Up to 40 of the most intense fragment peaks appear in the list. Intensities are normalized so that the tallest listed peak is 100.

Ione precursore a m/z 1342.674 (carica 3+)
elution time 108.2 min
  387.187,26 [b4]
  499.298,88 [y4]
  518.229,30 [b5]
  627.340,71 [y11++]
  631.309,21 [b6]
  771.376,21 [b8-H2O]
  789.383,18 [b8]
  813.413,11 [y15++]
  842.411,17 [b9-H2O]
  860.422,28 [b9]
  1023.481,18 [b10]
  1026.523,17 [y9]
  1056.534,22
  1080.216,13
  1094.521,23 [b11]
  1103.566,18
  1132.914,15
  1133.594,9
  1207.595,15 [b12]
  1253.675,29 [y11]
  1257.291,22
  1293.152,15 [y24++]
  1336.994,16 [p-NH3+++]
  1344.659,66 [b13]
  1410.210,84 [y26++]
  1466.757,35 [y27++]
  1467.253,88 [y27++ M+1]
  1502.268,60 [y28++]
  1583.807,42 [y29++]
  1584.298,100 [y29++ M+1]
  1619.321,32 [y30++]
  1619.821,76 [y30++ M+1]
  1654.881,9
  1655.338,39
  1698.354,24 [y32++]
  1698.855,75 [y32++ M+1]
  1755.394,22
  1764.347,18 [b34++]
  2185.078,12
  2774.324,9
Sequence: SAVEMLSAAYALHPGFAEAEILELGSDARPAFPDNLPR
Confidence in the match: 90%
Mods: none
Bonds covered: 14 of 37
Source protein: Glycine oxidase (Pden_0041, A1AY14)
Residues: 242-279
Protein's organism: Paracoccus denitrificans
Precursor neutral mass: 4025.000 Da

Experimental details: This one is from Paracoccus denitrificans SD1. Sample conditions: material: cells. The peptides come from proteins digested with trypsin. Instrument = Orbitrap Exploris 480; fragmentation = HCD.